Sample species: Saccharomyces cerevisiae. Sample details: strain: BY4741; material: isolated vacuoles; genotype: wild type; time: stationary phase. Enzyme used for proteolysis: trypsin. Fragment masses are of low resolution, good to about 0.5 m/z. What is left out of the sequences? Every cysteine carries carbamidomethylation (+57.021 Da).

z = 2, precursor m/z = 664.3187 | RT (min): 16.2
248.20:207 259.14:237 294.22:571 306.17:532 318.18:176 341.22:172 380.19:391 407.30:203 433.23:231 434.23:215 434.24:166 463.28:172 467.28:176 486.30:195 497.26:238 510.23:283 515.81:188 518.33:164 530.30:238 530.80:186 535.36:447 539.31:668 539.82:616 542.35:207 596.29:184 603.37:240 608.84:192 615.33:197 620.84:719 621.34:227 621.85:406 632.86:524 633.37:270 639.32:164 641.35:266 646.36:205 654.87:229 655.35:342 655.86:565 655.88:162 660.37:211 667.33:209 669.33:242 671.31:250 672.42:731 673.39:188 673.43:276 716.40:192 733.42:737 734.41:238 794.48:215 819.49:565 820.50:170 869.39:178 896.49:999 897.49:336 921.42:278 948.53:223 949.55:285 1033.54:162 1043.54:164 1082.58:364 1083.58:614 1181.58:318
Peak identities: 294.22 y2, 380.19 b3, 407.30 y3, 518.33 y4-NH3, 535.36 y4, 539.31 y8++, 620.84 y9++, 655.35 p-H2O++, 672.42 y5, 673.39 y5 isotope, 819.49 y6, 820.50 y6 isotope, 921.42 b7, 948.53 y7, 1181.58 b9
Possible sequences:
1) SYEEFHQLFK (99%)
Elemental formula: C63H86N14O18
Precursor error: -1.2 ppm
Bonds covered: 9 of 9
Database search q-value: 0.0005
Protein match: Vacuolar protein sorting-associated protein 17 (VPS17, P32913)
Residues: 152-161
Protein's organism: Saccharomyces cerevisiae
Residues the ladder does not order: none